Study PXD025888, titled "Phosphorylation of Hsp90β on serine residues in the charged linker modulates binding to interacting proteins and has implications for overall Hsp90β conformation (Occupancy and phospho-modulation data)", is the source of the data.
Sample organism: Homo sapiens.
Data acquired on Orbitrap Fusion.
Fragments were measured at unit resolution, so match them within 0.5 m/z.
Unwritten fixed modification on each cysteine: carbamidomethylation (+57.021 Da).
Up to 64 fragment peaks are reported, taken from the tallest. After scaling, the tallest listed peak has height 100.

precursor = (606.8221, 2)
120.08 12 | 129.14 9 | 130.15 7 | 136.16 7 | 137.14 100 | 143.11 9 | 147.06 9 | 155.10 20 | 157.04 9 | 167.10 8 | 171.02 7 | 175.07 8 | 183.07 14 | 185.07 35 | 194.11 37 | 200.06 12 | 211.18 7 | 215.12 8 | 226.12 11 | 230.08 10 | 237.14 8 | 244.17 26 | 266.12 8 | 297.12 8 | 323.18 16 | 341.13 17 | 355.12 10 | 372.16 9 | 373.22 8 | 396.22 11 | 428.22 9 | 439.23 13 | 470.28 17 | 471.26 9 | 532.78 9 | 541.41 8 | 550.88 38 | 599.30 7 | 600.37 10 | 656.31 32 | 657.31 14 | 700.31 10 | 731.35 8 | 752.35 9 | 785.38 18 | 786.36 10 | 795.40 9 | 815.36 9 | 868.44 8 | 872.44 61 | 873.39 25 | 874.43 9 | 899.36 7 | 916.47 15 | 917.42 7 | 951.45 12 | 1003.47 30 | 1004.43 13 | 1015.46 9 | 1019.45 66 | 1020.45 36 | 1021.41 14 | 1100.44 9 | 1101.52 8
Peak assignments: 120.08 (immonium F) | 167.10 (y1-H2O) | 185.07 (y1) | 194.11 (b2) | 323.18 (b3-H2O) | 341.13 (b3) | 372.16 (b7^2) | 428.22 (b4) | 470.28 (y4) | 599.30 (y5) | 656.31 (y6) | 657.31 (y6 iso1) | 785.38 (y7) | 786.36 (y7 iso1) | 872.44 (y8) | 873.39 (y8 iso1) | 1019.45 (y9) | 1020.45 (y9 iso1)
Proposed sequence: GK[Label:13C(6)15N(2)]FSEGEATLR[Label:13C(6)15N(4)] (firm, 99%)
Formula: C39[13C]12H83N9[15N]6O18
Bond coverage: 7 of 10
Protein: Glutamine--tRNA ligase (QARS1, P47897)
Residues: 393-403
Observed mass: 1211.630 Da
Order taken from the database: G1-K2, A8-L10